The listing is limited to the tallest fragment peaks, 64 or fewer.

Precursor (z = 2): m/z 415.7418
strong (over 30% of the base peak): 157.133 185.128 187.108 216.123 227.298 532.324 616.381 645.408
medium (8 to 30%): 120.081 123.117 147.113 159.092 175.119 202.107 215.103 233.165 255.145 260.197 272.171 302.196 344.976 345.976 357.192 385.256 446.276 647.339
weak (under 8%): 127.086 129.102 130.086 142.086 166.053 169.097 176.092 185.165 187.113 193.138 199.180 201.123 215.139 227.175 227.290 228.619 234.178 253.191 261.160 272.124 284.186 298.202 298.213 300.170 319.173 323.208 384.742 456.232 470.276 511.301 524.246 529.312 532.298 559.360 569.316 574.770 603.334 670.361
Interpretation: DVGIWLK [95%]
PTMs: none
Monoisotopic mass: 829.4698 Da
Mass error: -0.9 ppm
Share of listed intensity explained: 26%
Protein: LEM domain-containing protein 2 (LEMD2, Q8NC56)
Taxon: Homo sapiens
Assigned peaks: 129.102 (y(1)-H2O); 130.086 (y(1)-NH3); 147.113 (y(1)); 159.092 (immonium W); 187.108 (a(2)); 215.103 (b(2)); 260.197 (y(2)); 272.124 (b(3)); 357.192 (int GIW); 446.276 (y(3)); 470.276 (int GIWL); 559.360 (y(4)); 616.381 (y(5))

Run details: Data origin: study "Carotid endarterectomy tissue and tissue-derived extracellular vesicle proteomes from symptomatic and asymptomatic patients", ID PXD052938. Source species: Homo sapiens. For digestion, trypsin was used. Acquired on Orbitrap Exploris 480 with HCD.